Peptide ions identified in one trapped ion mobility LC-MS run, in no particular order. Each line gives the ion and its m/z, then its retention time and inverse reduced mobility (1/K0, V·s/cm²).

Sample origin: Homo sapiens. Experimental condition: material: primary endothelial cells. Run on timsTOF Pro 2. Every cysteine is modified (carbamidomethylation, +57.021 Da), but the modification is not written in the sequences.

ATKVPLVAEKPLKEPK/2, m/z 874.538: 15.0 min, 1/K0 1.225
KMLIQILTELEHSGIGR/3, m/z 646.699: 56.6 min, 1/K0 0.928
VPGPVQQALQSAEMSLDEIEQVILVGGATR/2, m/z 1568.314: 64.4 min, 1/K0 1.497
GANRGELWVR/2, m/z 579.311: 15.1 min, 1/K0 0.924
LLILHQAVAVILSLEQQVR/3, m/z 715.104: 63.6 min, 1/K0 1.017
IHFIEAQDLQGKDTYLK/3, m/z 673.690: 31.0 min, 1/K0 0.941
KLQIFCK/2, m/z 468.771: 16.6 min, 1/K0 0.821
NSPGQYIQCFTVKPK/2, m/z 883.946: 29.7 min, 1/K0 1.162
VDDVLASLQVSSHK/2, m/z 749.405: 30.9 min, 1/K0 1.067
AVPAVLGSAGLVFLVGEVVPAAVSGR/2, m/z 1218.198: 64.1 min, 1/K0 1.492
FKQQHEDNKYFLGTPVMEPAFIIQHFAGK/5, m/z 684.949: 55.0 min, 1/K0 0.973
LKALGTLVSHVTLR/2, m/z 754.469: 32.3 min, 1/K0 1.112
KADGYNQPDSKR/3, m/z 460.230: 5.4 min, 1/K0 0.791
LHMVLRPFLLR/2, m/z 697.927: 41.5 min, 1/K0 1.040
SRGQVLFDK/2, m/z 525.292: 11.9 min, 1/K0 0.831
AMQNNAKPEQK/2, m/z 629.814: 5.4 min, 1/K0 0.955
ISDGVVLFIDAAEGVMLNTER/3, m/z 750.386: 63.9 min, 1/K0 1.005
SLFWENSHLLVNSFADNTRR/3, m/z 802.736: 48.5 min, 1/K0 1.038
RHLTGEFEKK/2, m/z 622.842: 6.5 min, 1/K0 0.954
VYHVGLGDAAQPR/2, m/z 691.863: 16.3 min, 1/K0 1.008
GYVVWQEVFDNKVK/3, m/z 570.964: 44.2 min, 1/K0 0.847
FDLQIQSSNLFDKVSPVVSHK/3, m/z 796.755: 48.7 min, 1/K0 1.055
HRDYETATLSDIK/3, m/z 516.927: 14.8 min, 1/K0 0.828
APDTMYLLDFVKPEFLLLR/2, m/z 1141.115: 63.1 min, 1/K0 1.356
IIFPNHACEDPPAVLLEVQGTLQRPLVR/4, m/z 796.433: 56.6 min, 1/K0 1.039
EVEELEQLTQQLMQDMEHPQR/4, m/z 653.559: 61.3 min, 1/K0 0.880
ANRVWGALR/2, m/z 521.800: 15.8 min, 1/K0 0.871
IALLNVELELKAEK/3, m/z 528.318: 46.8 min, 1/K0 0.841
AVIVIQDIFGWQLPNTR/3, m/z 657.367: 62.0 min, 1/K0 0.840
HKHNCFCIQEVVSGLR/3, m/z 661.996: 31.1 min, 1/K0 0.877
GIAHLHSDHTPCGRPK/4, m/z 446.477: 6.9 min, 1/K0 0.766
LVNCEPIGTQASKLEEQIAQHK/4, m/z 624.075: 34.2 min, 1/K0 0.902
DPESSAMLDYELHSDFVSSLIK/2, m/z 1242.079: 57.5 min, 1/K0 1.433
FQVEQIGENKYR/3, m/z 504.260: 18.8 min, 1/K0 0.807
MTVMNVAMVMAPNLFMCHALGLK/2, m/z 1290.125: 62.4 min, 1/K0 1.487
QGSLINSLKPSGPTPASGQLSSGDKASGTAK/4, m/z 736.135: 25.0 min, 1/K0 1.053
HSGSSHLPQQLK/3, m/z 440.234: 8.0 min, 1/K0 0.781
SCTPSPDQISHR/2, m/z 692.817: 9.7 min, 1/K0 0.980
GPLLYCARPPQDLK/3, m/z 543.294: 25.8 min, 1/K0 0.859
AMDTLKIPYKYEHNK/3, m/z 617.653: 18.8 min, 1/K0 0.902
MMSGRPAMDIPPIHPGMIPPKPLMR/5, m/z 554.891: 43.7 min, 1/K0 0.931
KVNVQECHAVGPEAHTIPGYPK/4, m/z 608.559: 16.8 min, 1/K0 0.924
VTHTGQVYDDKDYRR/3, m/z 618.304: 7.3 min, 1/K0 0.872
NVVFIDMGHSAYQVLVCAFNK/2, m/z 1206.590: 60.9 min, 1/K0 1.420
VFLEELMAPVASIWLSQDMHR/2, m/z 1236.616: 63.4 min, 1/K0 1.506
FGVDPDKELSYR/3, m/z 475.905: 24.7 min, 1/K0 0.766
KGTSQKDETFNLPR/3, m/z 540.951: 13.6 min, 1/K0 0.861